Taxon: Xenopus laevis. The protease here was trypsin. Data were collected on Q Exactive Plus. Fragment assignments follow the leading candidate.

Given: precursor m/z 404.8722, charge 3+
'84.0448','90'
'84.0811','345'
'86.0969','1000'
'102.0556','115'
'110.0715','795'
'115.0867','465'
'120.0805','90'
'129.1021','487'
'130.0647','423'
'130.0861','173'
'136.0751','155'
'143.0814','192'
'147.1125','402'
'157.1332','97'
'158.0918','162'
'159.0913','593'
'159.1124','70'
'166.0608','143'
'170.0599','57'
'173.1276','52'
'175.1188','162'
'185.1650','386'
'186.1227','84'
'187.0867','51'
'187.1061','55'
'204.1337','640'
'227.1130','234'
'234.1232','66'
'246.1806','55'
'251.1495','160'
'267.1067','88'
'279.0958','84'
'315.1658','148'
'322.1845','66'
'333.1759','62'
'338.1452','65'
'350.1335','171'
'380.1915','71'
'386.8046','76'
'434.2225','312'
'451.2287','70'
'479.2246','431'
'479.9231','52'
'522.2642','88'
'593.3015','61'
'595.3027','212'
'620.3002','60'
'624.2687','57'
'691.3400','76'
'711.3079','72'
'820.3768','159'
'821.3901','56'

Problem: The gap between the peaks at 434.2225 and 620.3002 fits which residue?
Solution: It works out to 186.0777, which fits tryptophan (W) (residue mass 186.0793).

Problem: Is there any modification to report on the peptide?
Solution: No, there is none to report.

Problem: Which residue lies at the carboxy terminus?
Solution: That is lysine (K).

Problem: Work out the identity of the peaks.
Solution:
y1	147.1125
y2	204.1337
y3	333.1759
y4	434.2225
y5	620.3002
y6	691.3400
y7	820.3768
y8++	479.2246
b2	143.0814
b5	522.2642
b6	593.3015
y1-H2O	129.1021
y1-NH3	130.0861
y2-H2O	186.1227
y2-NH3	187.1061
y3-H2O	315.1658
a2	115.0867
IH internal	251.1495
HE internal	267.1067
AIH internal	322.1845
HEA internal	338.1452
IHE internal	380.1915
AIHE internal	451.2287
Imm-E-H2O	84.0448
Imm-K-NH3	84.0811
Imm-L/I	86.0969
Imm-E	102.0556
Imm-H	110.0715
Imm-W	159.0913

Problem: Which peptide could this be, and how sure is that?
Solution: AAIHEAWTEGK
Match confidence: secure, 99%

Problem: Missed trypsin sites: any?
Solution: No missed cleavages.

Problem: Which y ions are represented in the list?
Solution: y1, y2, y3, y4, y5, y6, y7 and y8.